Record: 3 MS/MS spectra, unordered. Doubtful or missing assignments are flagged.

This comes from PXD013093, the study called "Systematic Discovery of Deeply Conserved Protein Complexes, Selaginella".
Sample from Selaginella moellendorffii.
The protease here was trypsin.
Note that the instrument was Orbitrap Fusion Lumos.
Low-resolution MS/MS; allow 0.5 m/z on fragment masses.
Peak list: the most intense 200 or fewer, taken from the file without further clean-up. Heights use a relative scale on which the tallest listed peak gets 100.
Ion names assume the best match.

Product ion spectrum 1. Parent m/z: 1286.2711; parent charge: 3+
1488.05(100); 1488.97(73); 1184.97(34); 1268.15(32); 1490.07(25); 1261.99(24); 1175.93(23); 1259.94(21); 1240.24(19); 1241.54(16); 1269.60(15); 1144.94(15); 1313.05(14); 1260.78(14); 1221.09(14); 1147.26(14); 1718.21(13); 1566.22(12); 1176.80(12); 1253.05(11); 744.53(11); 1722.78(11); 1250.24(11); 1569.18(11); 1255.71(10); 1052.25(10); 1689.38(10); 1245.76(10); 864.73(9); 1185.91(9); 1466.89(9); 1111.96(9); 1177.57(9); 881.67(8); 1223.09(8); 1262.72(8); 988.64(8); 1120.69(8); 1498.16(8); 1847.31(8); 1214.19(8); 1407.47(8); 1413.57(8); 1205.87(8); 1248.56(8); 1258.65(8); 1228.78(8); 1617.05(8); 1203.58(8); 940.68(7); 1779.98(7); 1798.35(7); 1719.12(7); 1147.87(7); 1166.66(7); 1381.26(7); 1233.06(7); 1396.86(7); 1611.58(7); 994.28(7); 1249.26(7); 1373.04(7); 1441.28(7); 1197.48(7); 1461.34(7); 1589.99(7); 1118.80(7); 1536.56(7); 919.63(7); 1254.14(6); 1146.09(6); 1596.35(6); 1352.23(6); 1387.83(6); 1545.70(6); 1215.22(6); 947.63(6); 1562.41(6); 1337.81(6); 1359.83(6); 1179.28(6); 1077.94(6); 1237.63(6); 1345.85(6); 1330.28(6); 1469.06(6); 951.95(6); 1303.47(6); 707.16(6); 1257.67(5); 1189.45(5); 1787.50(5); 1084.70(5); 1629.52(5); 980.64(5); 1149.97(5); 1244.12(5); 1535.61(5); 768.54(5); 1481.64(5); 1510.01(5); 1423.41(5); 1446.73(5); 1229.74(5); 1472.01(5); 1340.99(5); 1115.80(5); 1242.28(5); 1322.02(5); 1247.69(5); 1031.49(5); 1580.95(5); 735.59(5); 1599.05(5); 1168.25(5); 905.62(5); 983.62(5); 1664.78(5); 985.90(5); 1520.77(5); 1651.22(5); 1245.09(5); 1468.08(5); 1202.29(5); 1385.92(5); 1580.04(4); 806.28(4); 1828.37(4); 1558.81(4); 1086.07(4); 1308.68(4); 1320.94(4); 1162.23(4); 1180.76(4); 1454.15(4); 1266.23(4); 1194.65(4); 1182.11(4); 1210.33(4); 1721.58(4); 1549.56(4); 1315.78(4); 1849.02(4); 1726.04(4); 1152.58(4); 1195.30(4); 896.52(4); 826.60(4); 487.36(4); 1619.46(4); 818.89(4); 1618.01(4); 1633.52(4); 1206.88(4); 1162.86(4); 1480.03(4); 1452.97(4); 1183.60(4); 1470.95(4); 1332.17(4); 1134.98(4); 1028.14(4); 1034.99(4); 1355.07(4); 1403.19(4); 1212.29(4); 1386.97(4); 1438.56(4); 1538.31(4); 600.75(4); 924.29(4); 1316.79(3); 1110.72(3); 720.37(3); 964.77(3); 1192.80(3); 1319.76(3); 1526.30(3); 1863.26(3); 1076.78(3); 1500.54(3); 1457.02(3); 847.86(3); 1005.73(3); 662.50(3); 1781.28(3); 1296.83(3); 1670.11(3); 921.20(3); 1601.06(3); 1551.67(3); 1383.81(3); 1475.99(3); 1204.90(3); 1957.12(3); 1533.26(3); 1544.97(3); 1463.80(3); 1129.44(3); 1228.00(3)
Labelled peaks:
744.53 → y14++
988.64 → y18++
1175.93 → b21-H2O++ or b21-NH3++
1184.97 → b21++
1253.05 → y23++
1261.99 → y34+++
1488.05 → y27++
Top hit: AVDQPEQIPEDKTEAEVEETEPNAEETLAAETVDK picked at isotope +2
Posterior probability: 60%
Not ruled out: AVDQPEQIPEDKTEAEVEETEPN(deam)AEETLAAETVDK picked at isotope +1 10%; something unlisted 30%

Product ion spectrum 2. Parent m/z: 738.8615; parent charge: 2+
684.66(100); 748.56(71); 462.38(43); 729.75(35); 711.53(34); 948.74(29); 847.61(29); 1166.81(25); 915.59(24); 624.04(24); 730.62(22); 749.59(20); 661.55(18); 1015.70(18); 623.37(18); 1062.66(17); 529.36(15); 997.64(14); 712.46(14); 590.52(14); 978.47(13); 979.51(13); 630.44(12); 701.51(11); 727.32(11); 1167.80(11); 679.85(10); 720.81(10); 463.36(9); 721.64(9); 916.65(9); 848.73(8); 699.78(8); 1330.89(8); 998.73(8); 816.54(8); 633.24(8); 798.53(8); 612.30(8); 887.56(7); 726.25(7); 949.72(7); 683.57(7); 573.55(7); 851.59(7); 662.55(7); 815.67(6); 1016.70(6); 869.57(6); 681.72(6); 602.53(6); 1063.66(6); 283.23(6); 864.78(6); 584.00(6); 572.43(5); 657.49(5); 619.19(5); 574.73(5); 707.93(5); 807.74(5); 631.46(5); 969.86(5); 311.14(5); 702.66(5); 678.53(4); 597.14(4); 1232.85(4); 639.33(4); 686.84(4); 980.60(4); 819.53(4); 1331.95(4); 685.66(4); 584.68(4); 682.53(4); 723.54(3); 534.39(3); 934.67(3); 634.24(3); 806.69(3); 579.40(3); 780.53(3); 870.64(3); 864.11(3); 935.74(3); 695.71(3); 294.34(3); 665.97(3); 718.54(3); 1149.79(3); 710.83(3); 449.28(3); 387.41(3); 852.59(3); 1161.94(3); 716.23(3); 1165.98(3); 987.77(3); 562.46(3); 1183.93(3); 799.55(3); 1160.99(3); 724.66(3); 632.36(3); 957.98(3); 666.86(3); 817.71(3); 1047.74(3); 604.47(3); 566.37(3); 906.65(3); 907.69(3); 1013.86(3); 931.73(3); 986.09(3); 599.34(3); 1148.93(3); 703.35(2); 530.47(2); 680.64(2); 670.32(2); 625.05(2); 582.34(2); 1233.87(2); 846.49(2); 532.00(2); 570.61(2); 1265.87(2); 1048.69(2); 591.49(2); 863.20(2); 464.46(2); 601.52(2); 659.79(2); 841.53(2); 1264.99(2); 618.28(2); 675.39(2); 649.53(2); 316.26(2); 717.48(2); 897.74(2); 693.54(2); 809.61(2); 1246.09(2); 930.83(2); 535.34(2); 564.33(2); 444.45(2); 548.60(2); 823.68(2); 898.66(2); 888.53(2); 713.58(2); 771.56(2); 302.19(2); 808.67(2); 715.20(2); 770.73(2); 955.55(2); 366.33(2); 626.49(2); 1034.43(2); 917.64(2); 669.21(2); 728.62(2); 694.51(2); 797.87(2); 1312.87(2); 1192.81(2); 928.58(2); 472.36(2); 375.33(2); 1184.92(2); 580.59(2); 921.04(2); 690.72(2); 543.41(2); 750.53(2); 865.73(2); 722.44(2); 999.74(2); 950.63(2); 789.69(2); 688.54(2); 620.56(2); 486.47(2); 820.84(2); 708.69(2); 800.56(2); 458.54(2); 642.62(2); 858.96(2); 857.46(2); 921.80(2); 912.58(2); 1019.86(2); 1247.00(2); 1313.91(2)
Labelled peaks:
294.34 → y2
462.38 → y4
463.36 → y4 isotope
529.36 → b3
530.47 → b3 isotope
590.52 → y5
591.49 → y5 isotope
630.44 → b4
631.46 → b4 isotope
661.55 → y6
662.55 → y6 isotope
701.51 → a5
711.53 → b5-H2O
712.46 → b5-H2O isotope
729.75 → prec-H2O++
748.56 → y7
749.59 → y7 isotope
798.53 → b6-H2O
799.55 → b6-H2O isotope
816.54 → b6
817.71 → b6 isotope
847.61 → y8
848.73 → y8 isotope
869.57 → b7-H2O
870.64 → b7-H2O isotope
887.56 → b7
888.53 → b7 isotope
948.74 → y9
949.72 → y9 isotope
997.64 → b8-H2O
998.73 → b8-H2O isotope
1015.70 → b8
1016.70 → b8 isotope
1166.81 → y10
1167.80 → y10 isotope
Top hit: YFW(diox)TVSAQPAFK
Posterior probability: 90%
Mods: dioxidation on W3 | Intensity explained: 41% | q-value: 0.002

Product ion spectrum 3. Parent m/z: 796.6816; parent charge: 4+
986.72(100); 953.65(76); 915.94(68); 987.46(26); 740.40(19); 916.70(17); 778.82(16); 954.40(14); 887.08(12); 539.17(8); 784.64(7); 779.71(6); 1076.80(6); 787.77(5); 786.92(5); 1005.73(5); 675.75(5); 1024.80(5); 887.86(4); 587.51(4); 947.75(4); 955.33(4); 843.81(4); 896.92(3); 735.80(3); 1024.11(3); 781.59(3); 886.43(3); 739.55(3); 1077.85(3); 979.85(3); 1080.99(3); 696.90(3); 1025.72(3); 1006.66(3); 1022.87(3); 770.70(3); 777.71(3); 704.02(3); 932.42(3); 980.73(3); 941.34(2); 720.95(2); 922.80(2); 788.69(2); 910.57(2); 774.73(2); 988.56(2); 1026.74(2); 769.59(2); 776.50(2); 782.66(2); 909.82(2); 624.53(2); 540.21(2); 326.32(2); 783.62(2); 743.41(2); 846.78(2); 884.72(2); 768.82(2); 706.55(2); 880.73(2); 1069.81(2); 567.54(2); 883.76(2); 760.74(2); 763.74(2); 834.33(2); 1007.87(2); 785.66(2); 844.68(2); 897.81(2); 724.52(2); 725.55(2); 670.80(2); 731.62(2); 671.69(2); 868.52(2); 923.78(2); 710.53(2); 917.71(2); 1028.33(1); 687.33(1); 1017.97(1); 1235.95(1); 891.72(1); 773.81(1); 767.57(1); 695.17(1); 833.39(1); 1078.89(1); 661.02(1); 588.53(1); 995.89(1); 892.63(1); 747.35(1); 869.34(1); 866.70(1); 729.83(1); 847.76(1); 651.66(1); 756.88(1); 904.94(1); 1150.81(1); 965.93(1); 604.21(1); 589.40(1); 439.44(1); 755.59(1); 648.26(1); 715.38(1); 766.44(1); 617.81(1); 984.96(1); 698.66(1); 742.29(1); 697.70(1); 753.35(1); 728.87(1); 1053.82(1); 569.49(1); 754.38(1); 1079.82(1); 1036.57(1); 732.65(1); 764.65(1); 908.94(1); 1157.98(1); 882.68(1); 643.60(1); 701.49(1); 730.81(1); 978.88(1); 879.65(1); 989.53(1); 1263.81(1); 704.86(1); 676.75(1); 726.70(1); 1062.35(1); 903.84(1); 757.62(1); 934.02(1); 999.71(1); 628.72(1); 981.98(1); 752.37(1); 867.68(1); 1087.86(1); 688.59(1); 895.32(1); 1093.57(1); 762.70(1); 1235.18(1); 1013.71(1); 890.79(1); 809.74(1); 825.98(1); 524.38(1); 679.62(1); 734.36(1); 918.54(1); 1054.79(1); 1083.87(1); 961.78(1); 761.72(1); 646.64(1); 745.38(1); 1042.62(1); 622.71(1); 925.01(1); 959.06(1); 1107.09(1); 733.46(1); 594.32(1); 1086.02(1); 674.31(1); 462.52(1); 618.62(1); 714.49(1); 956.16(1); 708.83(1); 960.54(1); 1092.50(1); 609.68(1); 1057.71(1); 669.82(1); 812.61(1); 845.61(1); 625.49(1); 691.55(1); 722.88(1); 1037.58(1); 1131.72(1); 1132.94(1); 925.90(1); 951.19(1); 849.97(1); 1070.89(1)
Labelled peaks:
769.59 → b7
915.94 → y25+++
953.65 → y26+++
Top hit: LLVISENDESYKPAATLYVPPHVPSLTTK picked at isotope +1
Posterior probability: 95%
Mods: none | Intensity explained: 22% | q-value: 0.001